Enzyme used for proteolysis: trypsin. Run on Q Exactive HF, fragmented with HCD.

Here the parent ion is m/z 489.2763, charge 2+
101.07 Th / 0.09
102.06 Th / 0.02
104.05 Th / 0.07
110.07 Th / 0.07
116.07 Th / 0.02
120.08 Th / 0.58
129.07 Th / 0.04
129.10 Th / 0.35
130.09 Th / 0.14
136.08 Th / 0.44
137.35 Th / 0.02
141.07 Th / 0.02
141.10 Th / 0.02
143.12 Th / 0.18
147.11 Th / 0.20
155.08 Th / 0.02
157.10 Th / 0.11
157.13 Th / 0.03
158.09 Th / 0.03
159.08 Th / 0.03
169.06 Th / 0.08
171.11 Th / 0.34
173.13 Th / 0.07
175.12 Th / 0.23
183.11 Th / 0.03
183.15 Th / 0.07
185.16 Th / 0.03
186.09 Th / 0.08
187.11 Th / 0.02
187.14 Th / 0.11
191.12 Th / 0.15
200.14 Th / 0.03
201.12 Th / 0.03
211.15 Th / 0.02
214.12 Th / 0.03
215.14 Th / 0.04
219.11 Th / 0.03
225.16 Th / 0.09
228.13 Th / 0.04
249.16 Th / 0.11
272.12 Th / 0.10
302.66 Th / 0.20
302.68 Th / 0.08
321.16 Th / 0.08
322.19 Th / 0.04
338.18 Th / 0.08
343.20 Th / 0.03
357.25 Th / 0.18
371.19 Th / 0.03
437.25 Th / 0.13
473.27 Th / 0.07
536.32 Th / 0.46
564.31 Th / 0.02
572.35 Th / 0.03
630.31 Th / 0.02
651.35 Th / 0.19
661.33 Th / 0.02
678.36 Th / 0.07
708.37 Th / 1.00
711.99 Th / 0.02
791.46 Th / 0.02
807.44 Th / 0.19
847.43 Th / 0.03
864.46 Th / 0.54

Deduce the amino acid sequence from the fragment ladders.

The 2+ precursor at m/z 489.2763 corresponds to a neutral mass of 976.538 Da.

y-ion ladder, read starting at the C-terminus, from H2O plus a proton (19.018):
y1 175.12: +156.10 = R
y2 338.18: +163.06 = Y
y3 437.25: +99.07 = V
y4 536.32: +99.07 = V
y5 651.35: +115.03 = D
y6 708.37: +57.02 = G
y7 807.44: +99.07 = V
y8 864.46: +57.02 = G
Subtract the last y ion from the whole peptide (MH+): 113.09 = L/I

Calculated mass 976.534 Da; matched peptide LGVGDVVYR. Telling L from I takes more than these masses.

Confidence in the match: secure, 99%
Peak identities: 708.37 is y6, 864.46 is y8, 536.32 is y4, 136.08 is imm. Y, 129.10 is int. GV-CO, 171.11 is b2, 175.12 is y1, 651.35 is y5, 807.44 is y7, 143.12 is a2, 437.25 is y3, 157.10 is int. GV, 272.12 is int. VGD, 321.16 is y2-NH3, 338.18 is y2, 158.09 is y1-NH3, 847.43 is y8-NH3, 371.19 is int. VGDV, 214.12 is int. GVG